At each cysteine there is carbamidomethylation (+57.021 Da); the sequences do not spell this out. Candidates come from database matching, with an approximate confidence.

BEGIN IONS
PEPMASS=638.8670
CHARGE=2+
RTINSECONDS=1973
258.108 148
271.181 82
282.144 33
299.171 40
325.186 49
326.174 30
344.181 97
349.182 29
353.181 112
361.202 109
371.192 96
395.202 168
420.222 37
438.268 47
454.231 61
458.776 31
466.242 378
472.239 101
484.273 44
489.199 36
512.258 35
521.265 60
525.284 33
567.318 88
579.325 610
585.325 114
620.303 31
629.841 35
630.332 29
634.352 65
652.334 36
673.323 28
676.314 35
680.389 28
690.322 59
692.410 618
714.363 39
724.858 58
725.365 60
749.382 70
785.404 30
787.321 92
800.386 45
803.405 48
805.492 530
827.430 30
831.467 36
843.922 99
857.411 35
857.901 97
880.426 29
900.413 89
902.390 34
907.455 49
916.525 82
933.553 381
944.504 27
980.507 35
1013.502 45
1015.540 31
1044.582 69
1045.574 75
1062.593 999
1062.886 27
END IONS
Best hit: TIEQLILAGYR
P(correct): 99%
Modified residues: none
Molecular formula: C58H97N15O17
Theoretical neutral mass: 1275.7187 Da
Intensity explained: 70%
Taxon: Myxococcus xanthus
Assignments:
ion	m/z
y_9+	1062.593
y_6+	692.410
y_5+	579.325
y_7+	805.492
y_8+	933.553
y_4+	466.242
y_3+	395.202
int. EQ	258.108
b_5+	585.325
int. IEQ-H2O	353.181
b_4+	472.239
b_3+	344.181
int. IEQ	371.192
b_5-H2O+	567.318
y_8-NH3+	916.525
y_9-NH3+	1045.574
y_9-H2O+	1044.582
b_4-H2O+	454.231
int. IEQL	484.273
b_3-H2O+	326.174

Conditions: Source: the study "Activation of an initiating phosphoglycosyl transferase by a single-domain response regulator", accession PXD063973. The origin of the sample is Myxococcus xanthus DK 1622. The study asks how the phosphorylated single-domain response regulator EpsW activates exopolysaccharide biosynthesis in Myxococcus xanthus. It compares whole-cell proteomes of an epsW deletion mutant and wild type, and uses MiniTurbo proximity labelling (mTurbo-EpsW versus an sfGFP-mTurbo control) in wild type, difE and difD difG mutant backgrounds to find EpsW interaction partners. Sample conditions: strain: DK1622 background; material: cells. Enzymatic digestion was performed using trypsin. Fragment spectra were generated by HCD and measured on Orbitrap Exploris 480.